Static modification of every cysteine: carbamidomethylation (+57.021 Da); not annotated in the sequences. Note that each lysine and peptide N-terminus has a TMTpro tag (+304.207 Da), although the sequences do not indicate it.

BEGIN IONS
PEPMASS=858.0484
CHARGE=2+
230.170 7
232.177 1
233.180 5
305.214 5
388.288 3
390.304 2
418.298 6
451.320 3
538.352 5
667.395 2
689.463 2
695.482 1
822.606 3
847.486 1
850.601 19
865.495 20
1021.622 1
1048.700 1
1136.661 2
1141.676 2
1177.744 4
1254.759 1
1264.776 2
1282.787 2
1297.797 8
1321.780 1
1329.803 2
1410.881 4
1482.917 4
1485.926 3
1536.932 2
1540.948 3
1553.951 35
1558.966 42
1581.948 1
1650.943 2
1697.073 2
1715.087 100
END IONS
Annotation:
ion	m/z
y1 +K	451.320
y2 +S	538.352
y3 +E	667.395
y5 +PT	865.495
y6 +K	1297.797
b1 +L	418.298
b2 +K	850.601
b4 +PT	1048.700
b5 +E	1177.744
b6 +S	1264.776
y5-H2O	847.486
a1	390.304
a2	822.606
precursor	1715.087
intact tag	305.214
Candidate peptides:
1. LKPTESK, confident, 99%
Modified residues: only the fixed ones
Molecular formula: C59[13C]21H138N12[15N]6O21
Precursor mass error: +0.7 ppm
Intensity explained: 58%
Bond coverage: 5 of 6
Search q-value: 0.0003
Precursor neutral mass: 1714.082 Da

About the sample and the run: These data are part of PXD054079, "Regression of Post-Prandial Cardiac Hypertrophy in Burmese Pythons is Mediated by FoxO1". The sample derives from Python bivittatus. The sample: material: heart ventricle tissue; mixed: pooled feeding timepoints (TMT multiplex). The protease here was trypsin. Acquisition was done on Q Exactive HF-X. Peaks come from MaxQuant's processed lists, in which most multiply charged fragments are given as 1+.